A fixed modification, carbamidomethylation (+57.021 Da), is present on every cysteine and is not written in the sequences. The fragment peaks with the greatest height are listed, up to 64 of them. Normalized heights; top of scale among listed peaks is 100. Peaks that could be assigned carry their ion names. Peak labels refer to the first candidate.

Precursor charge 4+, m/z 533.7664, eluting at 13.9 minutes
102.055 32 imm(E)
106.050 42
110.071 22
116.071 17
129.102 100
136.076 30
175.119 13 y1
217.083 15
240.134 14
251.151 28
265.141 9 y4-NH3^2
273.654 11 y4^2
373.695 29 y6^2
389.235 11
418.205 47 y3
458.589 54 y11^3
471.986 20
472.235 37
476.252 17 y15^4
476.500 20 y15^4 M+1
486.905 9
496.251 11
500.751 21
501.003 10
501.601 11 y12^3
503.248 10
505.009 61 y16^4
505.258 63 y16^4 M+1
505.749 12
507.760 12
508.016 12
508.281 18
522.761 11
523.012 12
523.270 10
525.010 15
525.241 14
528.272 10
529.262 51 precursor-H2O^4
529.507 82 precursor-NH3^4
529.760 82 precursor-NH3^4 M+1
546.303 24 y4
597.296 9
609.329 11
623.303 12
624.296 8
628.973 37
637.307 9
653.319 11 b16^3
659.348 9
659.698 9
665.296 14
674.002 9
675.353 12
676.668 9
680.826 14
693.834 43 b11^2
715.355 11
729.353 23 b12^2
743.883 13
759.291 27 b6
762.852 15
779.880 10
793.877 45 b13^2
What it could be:
- DDRNEEKRITEAEKNER - 90%
PTMs: none
Chemical formula: C84H142N30O35
Monoisotopic mass: 2131.0254 Da
Mass error: +5.2 ppm
Intensity explained: 51%
Cleavages seen: 9 of 16
Protein: Ezrin (EZR, P15311)
Residues: 510-526
Protein's organism: Homo sapiens
Measured neutral mass: 2131.036 Da

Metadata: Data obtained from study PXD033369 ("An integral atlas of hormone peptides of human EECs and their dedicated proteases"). Derived from Homo sapiens. Experimental condition: genotype: wild type. No protease was used to prepare these peptides. Tandem mass spectra were obtained on Orbitrap Exploris 480.